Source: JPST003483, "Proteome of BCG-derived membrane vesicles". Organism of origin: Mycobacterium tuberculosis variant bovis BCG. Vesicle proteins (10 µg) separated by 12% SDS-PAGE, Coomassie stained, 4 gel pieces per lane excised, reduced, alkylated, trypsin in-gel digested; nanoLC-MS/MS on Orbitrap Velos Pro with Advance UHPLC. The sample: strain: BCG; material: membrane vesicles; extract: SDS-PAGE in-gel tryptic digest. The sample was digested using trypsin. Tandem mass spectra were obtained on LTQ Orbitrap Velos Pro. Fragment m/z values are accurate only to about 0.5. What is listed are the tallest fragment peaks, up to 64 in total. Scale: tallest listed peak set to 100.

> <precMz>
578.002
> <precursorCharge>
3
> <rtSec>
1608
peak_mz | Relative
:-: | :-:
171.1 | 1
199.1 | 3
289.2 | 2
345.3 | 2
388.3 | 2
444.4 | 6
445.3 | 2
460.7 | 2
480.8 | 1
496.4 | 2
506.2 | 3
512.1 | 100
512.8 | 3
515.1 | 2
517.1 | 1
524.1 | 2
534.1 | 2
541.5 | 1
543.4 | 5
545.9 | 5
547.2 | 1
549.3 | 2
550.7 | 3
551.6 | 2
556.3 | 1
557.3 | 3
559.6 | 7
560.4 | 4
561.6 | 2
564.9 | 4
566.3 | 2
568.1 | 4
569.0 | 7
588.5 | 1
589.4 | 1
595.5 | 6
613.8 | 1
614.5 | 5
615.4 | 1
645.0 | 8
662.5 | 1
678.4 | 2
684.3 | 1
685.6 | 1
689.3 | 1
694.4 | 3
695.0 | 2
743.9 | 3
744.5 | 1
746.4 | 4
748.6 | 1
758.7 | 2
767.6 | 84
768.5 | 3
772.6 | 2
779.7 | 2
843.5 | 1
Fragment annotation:
m/z 199.1: b2
m/z 345.3: y3
m/z 444.4: y4
m/z 445.3: y4 isotope
m/z 512.1: y16(3+)
m/z 543.4: y5
m/z 595.5: b13(2+)
m/z 614.5: y6
m/z 615.4: y6 isotope
m/z 645.0: b14(2+)
m/z 694.4: b15(2+)
m/z 767.6: y16(2+)
Proposed sequence: VVPSAQHGIASAAVVVAR 0.99
Monoisotopic mass: 1730.9792 Da
Bond coverage: 5 of 17
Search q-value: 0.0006
Protein: Triacylglyceride transporter Rv1410c (Rv1410c, P9WJY3)
Location: 400-417
Protein's organism: Mycobacterium tuberculosis
Measured neutral mass: 1730.984 Da
Residues whose order the peaks leave open: P3-A12, V16-R18